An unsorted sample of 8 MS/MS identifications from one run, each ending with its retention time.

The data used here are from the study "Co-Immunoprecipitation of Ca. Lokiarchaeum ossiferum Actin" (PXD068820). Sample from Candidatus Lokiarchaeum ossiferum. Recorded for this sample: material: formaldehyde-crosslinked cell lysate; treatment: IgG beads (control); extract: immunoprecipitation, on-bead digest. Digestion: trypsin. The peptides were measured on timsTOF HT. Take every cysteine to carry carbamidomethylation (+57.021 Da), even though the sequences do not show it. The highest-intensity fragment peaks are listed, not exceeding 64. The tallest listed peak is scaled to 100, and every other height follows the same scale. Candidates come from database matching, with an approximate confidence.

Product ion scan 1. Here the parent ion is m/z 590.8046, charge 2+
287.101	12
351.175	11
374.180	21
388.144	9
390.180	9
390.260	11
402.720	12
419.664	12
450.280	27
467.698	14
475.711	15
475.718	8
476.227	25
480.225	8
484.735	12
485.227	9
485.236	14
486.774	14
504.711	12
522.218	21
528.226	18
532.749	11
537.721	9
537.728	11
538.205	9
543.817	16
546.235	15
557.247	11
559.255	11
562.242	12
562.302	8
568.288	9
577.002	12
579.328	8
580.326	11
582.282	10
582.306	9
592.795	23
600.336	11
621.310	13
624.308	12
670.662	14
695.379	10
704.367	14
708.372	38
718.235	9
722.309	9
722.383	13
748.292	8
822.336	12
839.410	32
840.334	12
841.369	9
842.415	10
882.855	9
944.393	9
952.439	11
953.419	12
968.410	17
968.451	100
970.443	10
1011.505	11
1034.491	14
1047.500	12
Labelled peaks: y7+ at 968.451; y5+ at 708.372; y6+ at 839.410; y3+ at 450.280; b8+ at 1034.491; y7++ isotope at 485.236; y7++ at 484.735; prec-NH3++ at 582.282; y7-H2O++ at 475.718; y4-NH3+ at 562.302; y4+ at 579.328
Candidates:
1) LVEMEEFRK - very strong, 99%
Recorded at 30.7 min

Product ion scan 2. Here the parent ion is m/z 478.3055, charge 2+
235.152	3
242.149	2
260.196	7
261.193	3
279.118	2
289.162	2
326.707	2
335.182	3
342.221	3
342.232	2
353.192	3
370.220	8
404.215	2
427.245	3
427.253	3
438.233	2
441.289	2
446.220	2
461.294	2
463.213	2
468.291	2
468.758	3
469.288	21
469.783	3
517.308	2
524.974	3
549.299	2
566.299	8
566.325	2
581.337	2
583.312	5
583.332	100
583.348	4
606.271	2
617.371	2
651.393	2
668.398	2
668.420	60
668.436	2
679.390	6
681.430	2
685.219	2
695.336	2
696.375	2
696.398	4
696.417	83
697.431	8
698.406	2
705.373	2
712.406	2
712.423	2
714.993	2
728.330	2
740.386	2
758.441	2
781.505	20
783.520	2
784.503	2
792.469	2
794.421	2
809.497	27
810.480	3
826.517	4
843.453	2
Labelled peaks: b5+ at 583.332; b6+ at 696.417; a6+ at 668.420; b7+ at 809.497; b4+ at 469.288; a7+ at 781.505; b5-NH3+ at 566.299; b3+ at 370.220; y2+ at 260.196; b6-NH3+ at 679.390; b4++ at 235.152; b3-NH3+ at 353.192; a3+ at 342.221; b7-NH3+ at 792.469; y6-NH3+ at 668.436
Candidates:
1) RNVVNIIK - strong, 95%
Recorded at 27.2 min

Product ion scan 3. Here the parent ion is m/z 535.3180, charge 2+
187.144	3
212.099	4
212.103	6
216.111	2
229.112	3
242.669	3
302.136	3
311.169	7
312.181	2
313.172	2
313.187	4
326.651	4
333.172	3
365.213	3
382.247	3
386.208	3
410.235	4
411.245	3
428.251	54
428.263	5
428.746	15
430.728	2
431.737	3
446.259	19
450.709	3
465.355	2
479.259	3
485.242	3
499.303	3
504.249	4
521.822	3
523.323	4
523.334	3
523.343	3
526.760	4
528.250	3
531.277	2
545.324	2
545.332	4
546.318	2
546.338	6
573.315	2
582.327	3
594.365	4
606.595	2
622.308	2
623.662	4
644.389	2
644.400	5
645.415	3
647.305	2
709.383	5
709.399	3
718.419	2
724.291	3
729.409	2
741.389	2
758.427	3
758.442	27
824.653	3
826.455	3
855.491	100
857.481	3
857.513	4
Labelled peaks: y8+ at 855.491; y8++ at 428.251; y7+ at 758.442; y4+ at 446.259; internal-PN at 212.103; y6+ at 644.400; y5+ at 545.332; internal-PNVVI at 523.323; internal-NVV at 313.187; internal-PNVVIA at 594.365; y3+ at 333.172; a2+ at 187.144
Candidates:
1) TLPNVVIADK - very strong, 99%
Recorded at 37.6 min

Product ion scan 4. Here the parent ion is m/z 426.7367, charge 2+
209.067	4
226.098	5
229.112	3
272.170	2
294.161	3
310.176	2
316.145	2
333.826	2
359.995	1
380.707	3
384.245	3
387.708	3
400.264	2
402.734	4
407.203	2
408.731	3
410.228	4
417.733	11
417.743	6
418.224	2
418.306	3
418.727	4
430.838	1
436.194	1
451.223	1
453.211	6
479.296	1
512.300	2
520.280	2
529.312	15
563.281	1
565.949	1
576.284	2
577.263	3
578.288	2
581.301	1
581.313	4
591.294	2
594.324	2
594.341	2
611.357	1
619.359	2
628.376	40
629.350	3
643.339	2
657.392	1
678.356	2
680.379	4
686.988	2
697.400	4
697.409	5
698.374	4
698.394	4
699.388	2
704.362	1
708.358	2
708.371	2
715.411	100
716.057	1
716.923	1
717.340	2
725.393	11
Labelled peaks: y6+ at 715.411; y5+ at 628.376; y4+ at 529.312; prec-H2O++ at 417.733; b4+ at 453.211; y6-NH3+ at 698.374; y6-H2O+ at 697.400; b6+ at 678.356; prec-NH3++ at 418.224; y2+ at 272.170; y3+ at 400.264; b5+ at 581.301; y5-NH3+ at 611.357
Candidates:
1) HSVEKPR - very strong, 99%
Recorded at 8.8 min

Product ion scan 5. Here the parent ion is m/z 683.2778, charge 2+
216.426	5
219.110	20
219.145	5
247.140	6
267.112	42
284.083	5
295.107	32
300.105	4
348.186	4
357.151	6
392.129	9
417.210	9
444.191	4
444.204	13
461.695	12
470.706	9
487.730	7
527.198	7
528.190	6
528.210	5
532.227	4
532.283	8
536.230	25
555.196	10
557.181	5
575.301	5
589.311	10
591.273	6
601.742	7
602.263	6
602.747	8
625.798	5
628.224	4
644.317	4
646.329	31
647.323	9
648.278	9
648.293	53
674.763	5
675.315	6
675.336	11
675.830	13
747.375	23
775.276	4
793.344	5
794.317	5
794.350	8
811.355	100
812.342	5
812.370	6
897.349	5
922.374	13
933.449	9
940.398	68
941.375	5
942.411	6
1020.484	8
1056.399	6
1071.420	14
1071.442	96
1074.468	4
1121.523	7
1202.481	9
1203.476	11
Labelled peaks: y6+ at 811.355; y8+ at 1071.442; y7+ at 940.398; y5+ at 648.293; a2+ at 267.112; b2+ at 295.107; y8++ at 536.230; y7-H2O+ at 922.374; y3+ at 444.204; y7-H2O++ at 461.695; y9+ isotope at 1203.476; b4+ at 555.196; y9+ at 1202.481; y7++ at 470.706; internal-MME at 392.129; a4+ at 527.198; y9++ at 601.742; internal-YGFC at 528.190; y4+ at 591.273; prec-NH3++ at 674.763; y6-NH3+ at 794.317; b6+ at 775.276
Candidates:
1) YMMEYGFCHK - very strong, 99%
Recorded at 34.6 min

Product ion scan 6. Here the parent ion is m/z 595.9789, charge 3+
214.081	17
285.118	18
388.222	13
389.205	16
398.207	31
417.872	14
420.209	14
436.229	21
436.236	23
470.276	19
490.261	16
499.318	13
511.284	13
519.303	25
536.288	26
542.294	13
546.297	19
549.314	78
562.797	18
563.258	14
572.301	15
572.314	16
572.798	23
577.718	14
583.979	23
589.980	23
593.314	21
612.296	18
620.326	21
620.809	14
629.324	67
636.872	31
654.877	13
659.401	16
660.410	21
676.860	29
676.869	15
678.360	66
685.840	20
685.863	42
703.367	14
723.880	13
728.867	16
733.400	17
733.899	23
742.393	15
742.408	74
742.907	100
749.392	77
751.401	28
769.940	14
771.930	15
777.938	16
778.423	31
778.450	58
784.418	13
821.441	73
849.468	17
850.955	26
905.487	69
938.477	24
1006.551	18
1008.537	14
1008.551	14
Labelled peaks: y13++ isotope at 742.907; y4+ at 549.314; y6+ at 749.392; y13++ at 742.408; y15++ at 821.441; y8+ at 905.487; y11++ at 629.324; y5+ at 678.360; y12++ at 685.863; b5-H2O+ at 398.207; y12-H2O++ at 676.860; b10+ at 938.477; prec-H2O+++ at 589.980; y13-NH3++ at 733.899; y3+ at 436.229; y11-H2O++ at 620.326; y9+ at 1006.551; b4-H2O+ at 285.118; b3-H2O+ at 214.081; y13-H2O++ at 733.400; y14++ at 777.938; y10++ at 572.301; y11-NH3++ at 620.809; b6-H2O+ at 511.284
Candidates:
1) SGSALINHTGVAEIFNR - very strong, 99%
Recorded at 45.0 min

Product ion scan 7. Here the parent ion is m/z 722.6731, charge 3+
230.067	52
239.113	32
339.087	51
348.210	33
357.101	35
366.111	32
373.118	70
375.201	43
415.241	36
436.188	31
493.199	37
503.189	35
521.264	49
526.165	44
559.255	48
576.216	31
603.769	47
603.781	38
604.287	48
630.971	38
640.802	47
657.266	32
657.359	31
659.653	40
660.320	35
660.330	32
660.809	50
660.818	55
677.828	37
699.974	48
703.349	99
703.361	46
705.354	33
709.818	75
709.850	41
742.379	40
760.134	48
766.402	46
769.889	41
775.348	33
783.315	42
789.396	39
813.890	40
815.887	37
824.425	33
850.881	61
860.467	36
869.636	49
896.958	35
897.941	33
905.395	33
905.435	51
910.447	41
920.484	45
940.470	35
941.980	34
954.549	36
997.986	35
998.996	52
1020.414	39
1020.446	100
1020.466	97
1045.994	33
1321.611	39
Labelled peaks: y6+ at 703.349; y9+ at 1020.466; y11++ isotope at 660.818; y8+ at 905.435; y10++ at 603.769; y13++ at 766.402; y12++ at 709.850; b5-H2O+ at 503.189; y11++ at 660.320; y15++ at 896.958; y16++ at 940.470; y17++ at 997.986; b4-NH3+ at 357.101; y18-H2O++ at 1045.994
Candidates:
1) GNDSFNLVLWDMAGQSHFK - very strong, 99%
Recorded at 59.3 min

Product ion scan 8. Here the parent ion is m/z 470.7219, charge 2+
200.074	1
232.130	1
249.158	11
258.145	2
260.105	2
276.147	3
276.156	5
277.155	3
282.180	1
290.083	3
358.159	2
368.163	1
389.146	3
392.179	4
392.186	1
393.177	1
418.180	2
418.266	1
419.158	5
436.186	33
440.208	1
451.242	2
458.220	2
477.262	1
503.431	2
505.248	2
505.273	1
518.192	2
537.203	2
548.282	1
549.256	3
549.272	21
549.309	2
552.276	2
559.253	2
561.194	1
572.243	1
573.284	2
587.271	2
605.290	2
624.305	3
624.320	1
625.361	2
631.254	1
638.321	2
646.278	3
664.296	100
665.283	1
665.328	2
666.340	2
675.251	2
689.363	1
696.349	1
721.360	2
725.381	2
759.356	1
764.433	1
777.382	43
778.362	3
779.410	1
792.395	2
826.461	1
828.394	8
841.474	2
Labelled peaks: y5+ at 664.296; y6+ at 777.382; y3+ at 436.186; y4+ at 549.272; a2+ at 249.158; y2+ at 276.156; y3-NH3+ at 419.158; b3+ at 392.179; b2+ at 277.155; internal-CE at 290.083; internal-DICE at 518.192; y2-H2O+ at 258.145; y3-H2O+ at 418.180; b4+ at 505.273
Candidates:
1) YLDICEK - very strong, 99%
Recorded at 29.3 min